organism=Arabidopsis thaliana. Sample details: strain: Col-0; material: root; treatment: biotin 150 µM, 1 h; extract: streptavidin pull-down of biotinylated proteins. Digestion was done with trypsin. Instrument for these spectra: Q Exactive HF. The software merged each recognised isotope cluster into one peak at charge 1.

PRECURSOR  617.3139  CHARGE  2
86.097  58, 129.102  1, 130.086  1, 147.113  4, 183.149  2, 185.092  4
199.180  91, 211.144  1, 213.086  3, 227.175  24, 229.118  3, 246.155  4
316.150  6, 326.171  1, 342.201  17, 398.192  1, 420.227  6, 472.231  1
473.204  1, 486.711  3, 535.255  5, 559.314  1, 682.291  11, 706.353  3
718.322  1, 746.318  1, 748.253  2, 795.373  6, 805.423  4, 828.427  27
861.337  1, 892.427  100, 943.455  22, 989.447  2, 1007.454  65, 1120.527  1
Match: LIDPLM(ox)DC(cam)LK, 99%
PTMs: oxidation on M6 and carbamidomethylation on C8
Molecular formula: C53H92N12O17S2
Calculated mass: 1232.6145 Da
Error: -1.0 ppm
Explained intensity: 94%
Bonds covered: 8 of 9
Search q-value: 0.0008
Neutral mass: 1232.613 Da
Assigned peaks:
892.427 → y7
199.180 → a2
1007.454 → y8
86.097 → immonium L/I
828.427 → y7-CH4SO
227.175 → b2
943.455 → y8-CH4SO
342.201 → b3
682.291 → y5
795.373 → y6
420.227 → y3
535.255 → y4
185.092 → DP-CO internal
147.113 → y1
229.118 → ID internal
213.086 → DP internal
989.447 → y8-H2O
183.149 → PL-CO internal
129.102 → y1-H2O
473.204 → DPLM(ox) internal
1120.527 → y9
398.192 → y6²⁺
326.171 → IDP internal
746.318 → PLM(ox)DC(cam)L internal
211.144 → PL internal
130.086 → y1-NH3